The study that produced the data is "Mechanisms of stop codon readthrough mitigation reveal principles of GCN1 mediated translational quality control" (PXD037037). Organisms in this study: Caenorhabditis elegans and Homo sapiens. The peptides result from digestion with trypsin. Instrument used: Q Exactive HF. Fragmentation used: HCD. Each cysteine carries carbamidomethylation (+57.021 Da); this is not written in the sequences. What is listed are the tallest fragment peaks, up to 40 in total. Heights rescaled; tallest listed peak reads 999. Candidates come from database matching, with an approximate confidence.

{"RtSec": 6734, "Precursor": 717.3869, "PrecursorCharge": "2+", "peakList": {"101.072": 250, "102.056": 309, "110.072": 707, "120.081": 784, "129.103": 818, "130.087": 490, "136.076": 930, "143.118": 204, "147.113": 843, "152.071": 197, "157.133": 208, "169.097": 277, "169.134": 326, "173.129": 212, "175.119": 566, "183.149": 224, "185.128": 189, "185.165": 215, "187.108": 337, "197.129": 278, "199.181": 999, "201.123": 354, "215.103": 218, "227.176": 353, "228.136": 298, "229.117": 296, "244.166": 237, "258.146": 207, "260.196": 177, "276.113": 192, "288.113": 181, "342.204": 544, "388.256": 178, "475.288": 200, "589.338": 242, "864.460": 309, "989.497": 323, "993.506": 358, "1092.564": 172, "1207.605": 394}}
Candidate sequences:
1. ILDVEFQNSGALK	very high, 99%
Modified residues: none | Molecular formula: C64H104N16O21 | Monoisotopic mass: 1432.7562 Da | Error: +2.1 ppm | Share of listed intensity explained: 62% | Cleavages seen: 9 of 12 | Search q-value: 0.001 | Source protein: Probable proline--tRNA ligase, mitochondrial (pars-2, O45869) | Protein positions: 56-68 | Observed mass: 1432.759 Da
Labelled peaks: 199.18 is a2 | 147.11 is y1 | 129.10 is y1-H2O | 120.08 is imm F | 342.20 is b3 | 130.09 is y1-NH3 | 1207.61 is y11 | 993.51 is y9 | 201.12 is internal-LD-CO | 227.18 is b2 | 187.11 is internal-DV-CO | 864.46 is y8 | 102.06 is imm E | 229.12 is internal-LD | 101.07 is imm Q | 589.34 is y6 | 215.10 is internal-DV | 157.13 is internal-AL-CO | 475.29 is y5 | 185.13 is internal-AL | 388.26 is y4 | 260.20 is y2 | 1092.56 is y10